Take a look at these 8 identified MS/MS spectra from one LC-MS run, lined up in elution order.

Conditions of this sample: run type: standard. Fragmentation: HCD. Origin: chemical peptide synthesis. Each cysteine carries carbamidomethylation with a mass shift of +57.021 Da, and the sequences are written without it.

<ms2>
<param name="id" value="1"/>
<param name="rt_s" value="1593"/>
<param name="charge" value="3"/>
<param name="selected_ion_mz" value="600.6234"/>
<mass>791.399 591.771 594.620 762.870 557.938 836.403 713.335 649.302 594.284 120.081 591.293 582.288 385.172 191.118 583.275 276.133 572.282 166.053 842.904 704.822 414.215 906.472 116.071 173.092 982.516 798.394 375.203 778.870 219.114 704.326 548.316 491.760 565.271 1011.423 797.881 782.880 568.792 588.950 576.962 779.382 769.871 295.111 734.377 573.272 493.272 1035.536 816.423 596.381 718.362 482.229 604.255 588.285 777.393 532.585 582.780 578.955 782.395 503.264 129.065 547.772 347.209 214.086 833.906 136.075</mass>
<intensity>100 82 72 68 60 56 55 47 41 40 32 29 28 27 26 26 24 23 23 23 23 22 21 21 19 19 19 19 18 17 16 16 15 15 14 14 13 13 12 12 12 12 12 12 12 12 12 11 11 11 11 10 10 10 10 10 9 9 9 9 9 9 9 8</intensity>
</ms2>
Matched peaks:
116.071: y1
649.302: y12++
713.335: y13++
762.870: y14++
836.403: y15++
557.938: y15+++
129.065: b2
276.133: b3
375.203: b4
503.264: b5
591.293: b11++
842.904: b16++
591.771: y11-H2O++
704.326: y13-H2O++
704.822: y13-NH3++
582.288: b11-H2O++
582.780: b11-NH3++
833.906: b16-H2O++
347.209: a4
594.620: precursor-H2O+++
191.118: internal AF-CO
219.114: internal AF
120.081: immonium F
Peptide call: GAFVQPHSLDESKNSSP
P(correct): 90%
Modified residues: none
Precursor error: -0.1 ppm

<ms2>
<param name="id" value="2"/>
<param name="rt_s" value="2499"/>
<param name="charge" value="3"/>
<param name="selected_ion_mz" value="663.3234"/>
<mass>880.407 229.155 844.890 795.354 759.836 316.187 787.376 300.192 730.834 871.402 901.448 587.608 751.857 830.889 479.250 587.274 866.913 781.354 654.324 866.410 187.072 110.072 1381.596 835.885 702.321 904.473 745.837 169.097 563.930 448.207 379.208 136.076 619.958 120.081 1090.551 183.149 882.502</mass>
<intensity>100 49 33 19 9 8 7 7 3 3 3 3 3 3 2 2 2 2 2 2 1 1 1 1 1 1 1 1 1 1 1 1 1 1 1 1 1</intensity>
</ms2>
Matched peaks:
229.155: y2
300.192: y3
901.448: y16++
187.072: b2
1381.596: b12
759.836: b13++
795.354: b14++
844.890: b15++
880.407: b16++
835.885: b15-H2O++
871.402: b16-H2O++
169.097: internal AP
379.208: internal HAVA
110.072: immonium H
136.076: immonium Y
Peptide call: ADLGCRSYTDELHAVAPL
P(correct): 90%
Modified residues: only the fixed ones
Precursor error: +0.7 ppm

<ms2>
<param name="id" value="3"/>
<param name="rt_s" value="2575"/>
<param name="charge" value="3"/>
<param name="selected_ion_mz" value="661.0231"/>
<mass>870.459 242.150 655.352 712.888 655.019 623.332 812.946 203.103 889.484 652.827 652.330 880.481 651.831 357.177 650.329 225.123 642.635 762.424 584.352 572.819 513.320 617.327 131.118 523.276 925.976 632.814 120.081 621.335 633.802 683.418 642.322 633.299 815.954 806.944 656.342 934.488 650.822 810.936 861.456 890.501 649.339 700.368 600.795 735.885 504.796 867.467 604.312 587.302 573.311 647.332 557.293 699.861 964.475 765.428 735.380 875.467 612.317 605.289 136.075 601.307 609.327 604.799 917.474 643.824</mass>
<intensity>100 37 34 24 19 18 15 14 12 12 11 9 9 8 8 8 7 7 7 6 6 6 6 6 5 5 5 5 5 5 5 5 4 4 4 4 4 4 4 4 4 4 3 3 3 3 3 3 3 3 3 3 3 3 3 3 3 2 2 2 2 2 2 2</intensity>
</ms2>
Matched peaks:
712.888: y13++
762.424: y14++
812.946: y15++
870.459: y16++
934.488: y17++
623.332: y17+++
242.150: b2
357.177: b3
557.293: b5
861.456: y16-H2O++
925.976: y17-NH3++
225.123: b2-NH3
655.019: precursor-H2O+++
655.352: precursor-NH3+++
Peptide call: LQDTVPLLHGASRCLSLT
P(correct): 90%
Modified residues: only the fixed ones
Precursor error: +0.6 ppm

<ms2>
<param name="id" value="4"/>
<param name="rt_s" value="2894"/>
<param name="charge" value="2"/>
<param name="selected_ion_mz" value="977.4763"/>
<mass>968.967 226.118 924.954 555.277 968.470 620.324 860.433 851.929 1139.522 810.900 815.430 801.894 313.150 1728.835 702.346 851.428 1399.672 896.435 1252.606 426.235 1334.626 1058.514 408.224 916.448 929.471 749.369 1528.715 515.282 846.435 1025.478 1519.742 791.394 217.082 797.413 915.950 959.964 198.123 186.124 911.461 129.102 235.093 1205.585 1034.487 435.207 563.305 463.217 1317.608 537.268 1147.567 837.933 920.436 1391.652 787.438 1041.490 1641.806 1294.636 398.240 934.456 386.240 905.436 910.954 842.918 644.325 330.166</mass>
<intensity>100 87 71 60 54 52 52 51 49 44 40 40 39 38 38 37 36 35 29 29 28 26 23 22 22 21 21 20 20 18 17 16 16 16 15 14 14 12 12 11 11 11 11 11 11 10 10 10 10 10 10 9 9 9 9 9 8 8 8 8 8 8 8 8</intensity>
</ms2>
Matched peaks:
235.093: y2
435.207: y4
563.305: y5
620.324: y6
749.369: y7
896.435: y8
1025.478: y9
1139.522: y10
1252.606: y11
1399.672: y12
1528.715: y13
1641.806: y14
1728.835: y15
226.118: b2
313.150: b3
426.235: b4
555.277: b5
702.346: b6
815.430: b7
929.471: b8
1058.514: b9
1205.585: b10
1334.626: b11
1391.652: b12
1519.742: b13
810.900: b14++
860.433: b15++
924.954: b16++
217.082: y2-H2O
920.436: y16-NH3++
408.224: b4-H2O
537.268: b5-H2O
797.413: b7-H2O
911.461: b8-H2O
1041.490: b9-NH3
1317.608: b11-NH3
801.894: b14-H2O++
851.428: b15-H2O++
915.950: b16-H2O++
916.448: b16-NH3++
198.123: a2
398.240: a4
787.438: a7
968.470: precursor-H2O++
968.967: precursor-NH3++
186.124: internal GK
330.166: internal SLE
386.240: internal GKTV
851.929: b15-H2O++ isotope
Peptide call: PQSLEFLNEFEGKTVES
P(correct): 99%
Modified residues: none
Precursor error: +0.7 ppm

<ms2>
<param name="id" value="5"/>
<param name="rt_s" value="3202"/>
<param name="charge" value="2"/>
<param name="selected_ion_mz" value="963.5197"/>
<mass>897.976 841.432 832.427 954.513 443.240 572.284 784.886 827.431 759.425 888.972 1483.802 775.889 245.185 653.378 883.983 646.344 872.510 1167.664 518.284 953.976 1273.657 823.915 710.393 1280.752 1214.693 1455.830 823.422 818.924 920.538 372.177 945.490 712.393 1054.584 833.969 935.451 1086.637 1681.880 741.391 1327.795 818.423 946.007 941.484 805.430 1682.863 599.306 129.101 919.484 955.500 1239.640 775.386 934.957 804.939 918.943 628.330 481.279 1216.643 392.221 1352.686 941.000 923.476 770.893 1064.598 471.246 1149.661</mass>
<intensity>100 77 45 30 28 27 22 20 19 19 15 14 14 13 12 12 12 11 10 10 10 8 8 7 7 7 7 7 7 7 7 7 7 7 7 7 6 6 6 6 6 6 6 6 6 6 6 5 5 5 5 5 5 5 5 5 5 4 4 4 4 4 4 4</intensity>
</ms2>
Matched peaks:
245.185: y2
1216.643: y12
1273.657: y13
1483.802: y15
443.240: b3
653.378: b5
710.393: b6
920.538: b8
1064.598: b10
784.886: b15++
1681.880: b16
841.432: b16++
897.976: b17++
775.889: b15-H2O++
832.427: b16-H2O++
888.972: b17-H2O++
954.513: precursor-H2O++
Peptide call: KQWPLGPLGSSSQDSILI
P(correct): 90%
Modified residues: none
Precursor error: -0.5 ppm

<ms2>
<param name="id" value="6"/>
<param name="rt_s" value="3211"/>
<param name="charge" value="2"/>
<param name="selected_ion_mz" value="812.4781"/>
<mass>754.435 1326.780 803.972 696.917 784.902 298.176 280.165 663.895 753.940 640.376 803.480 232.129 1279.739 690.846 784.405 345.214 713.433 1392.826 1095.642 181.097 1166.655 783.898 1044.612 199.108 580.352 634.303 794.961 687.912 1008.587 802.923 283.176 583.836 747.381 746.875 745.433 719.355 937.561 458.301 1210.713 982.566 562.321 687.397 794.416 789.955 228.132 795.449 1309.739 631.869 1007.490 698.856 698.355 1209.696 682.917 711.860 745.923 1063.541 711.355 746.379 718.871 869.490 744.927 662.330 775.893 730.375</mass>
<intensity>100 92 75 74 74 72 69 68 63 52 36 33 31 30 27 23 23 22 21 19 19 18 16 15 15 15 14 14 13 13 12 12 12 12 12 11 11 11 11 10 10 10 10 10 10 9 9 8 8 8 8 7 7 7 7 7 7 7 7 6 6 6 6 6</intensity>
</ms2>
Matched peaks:
232.129: y2
345.214: y3
458.301: y4
687.397: y7
1044.612: y10
1326.780: y13
663.895: y13++
713.433: y14++
199.108: b2
298.176: b3
580.352: b6
937.561: b9
1008.587: b10
1166.655: b12
583.836: b12++
1279.739: b13
640.376: b13++
1392.826: b14
696.917: b14++
753.940: b15++
1309.739: y13-NH3
181.097: b2-H2O
280.165: b3-H2O
631.869: b13-NH3++
687.912: b14-H2O++
744.927: b15-H2O++
745.433: b15-NH3++
803.480: precursor-H2O++
803.972: precursor-NH3++
228.132: internal LN
283.176: internal PGK
754.435: b15++ isotope
Peptide call: PTVPGKPFLASALLNV
P(correct): 99%
Modified residues: none
Precursor error: +1.3 ppm

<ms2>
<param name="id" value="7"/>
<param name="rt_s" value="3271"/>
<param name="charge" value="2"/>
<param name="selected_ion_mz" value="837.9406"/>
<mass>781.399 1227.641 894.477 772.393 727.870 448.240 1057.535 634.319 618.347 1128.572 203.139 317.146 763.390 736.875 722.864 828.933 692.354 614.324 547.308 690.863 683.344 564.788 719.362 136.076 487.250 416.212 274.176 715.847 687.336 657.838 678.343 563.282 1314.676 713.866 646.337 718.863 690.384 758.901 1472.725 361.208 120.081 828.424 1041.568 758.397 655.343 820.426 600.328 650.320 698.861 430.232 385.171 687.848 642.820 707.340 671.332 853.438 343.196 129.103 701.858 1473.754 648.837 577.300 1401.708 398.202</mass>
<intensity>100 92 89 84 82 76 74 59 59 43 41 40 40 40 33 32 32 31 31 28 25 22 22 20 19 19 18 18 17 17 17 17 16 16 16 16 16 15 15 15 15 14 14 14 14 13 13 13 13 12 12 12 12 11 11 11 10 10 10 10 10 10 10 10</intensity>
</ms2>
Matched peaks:
203.139: y2
274.176: y3
361.208: y4
448.240: y5
547.308: y6
618.347: y7
1041.568: y10
563.282: b5
634.319: b6
894.477: b8
1057.535: b9
1128.572: b10
564.788: b10++
1227.641: b11
614.324: b11++
1314.676: b12
657.838: b12++
1401.708: b13
736.875: b14++
772.393: b15++
343.196: y4-H2O
430.232: y5-H2O
648.837: b12-H2O++
692.354: b13-H2O++
727.870: b14-H2O++
828.933: precursor-H2O++
317.146: internal SSAA
120.081: immonium F
136.076: immonium Y
Peptide call: GFKETAFLYAVSSAAL
P(correct): 99%
Modified residues: none
Precursor error: +0.1 ppm

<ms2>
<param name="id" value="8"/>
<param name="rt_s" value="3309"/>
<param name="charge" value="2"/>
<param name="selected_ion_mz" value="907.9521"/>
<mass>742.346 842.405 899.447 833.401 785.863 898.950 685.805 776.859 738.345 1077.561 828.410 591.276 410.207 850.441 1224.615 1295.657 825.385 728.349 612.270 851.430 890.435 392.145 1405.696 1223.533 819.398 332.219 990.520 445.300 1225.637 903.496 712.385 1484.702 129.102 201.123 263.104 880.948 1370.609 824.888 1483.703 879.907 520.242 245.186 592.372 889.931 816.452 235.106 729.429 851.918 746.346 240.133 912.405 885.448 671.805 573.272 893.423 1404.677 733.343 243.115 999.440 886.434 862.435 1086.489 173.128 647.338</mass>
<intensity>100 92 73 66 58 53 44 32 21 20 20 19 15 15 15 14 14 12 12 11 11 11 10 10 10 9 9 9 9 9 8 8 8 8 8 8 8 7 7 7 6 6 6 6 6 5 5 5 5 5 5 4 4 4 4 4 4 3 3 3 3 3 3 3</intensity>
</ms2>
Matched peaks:
245.186: y2
332.219: y3
445.300: y4
592.372: y5
729.429: y6
816.452: y7
903.496: y8
990.520: y9
1077.561: y10
1224.615: y11
1295.657: y12
712.385: y13++
850.441: y15++
263.104: b2
392.145: b3
520.242: b4
591.276: b5
738.345: b6
825.385: b7
912.405: b8
999.440: b9
1086.489: b10
1223.533: b11
612.270: b11++
1370.609: b12
685.805: b12++
1483.703: b13
742.346: b13++
785.863: b14++
842.405: b15++
573.272: b5-H2O
733.343: b13-H2O++
776.859: b14-H2O++
833.401: b15-H2O++
235.106: a2
898.950: precursor-H2O++
899.447: precursor-NH3++
173.128: internal IS-CO
201.123: internal IS
1484.702: b13 isotope
Peptide call: DFEKAFSSSSHFISLL
P(correct): 99%
Modified residues: none
Precursor error: +0.5 ppm